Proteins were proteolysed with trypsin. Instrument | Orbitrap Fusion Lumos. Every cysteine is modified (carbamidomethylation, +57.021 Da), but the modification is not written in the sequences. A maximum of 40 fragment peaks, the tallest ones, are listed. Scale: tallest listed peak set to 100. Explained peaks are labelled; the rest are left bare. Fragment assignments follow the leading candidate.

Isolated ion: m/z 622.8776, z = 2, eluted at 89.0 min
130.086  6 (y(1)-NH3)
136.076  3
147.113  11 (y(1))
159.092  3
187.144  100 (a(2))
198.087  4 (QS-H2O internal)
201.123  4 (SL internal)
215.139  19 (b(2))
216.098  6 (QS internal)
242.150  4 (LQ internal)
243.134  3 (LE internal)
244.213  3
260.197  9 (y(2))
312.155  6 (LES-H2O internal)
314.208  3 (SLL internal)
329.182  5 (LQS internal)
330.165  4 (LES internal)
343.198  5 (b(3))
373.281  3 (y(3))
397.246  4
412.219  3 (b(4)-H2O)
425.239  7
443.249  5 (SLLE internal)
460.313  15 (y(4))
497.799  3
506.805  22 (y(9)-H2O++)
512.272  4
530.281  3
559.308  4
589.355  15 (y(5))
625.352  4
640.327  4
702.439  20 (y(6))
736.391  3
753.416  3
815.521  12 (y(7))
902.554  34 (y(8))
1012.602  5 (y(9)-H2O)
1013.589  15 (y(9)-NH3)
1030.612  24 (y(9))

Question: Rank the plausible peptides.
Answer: TLQSLLESIIK (0.99)

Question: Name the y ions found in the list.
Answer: y1, y2, y3, y4, y5, y6, y7, y8 and y9.

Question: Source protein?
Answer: Uncharacterized protein (EHI_051810, C4LY75), residues 392 to 402.

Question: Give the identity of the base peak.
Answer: That peak, m/z 187.144, is a(2): the first 2 residues (TL), charge 1+, minus CO.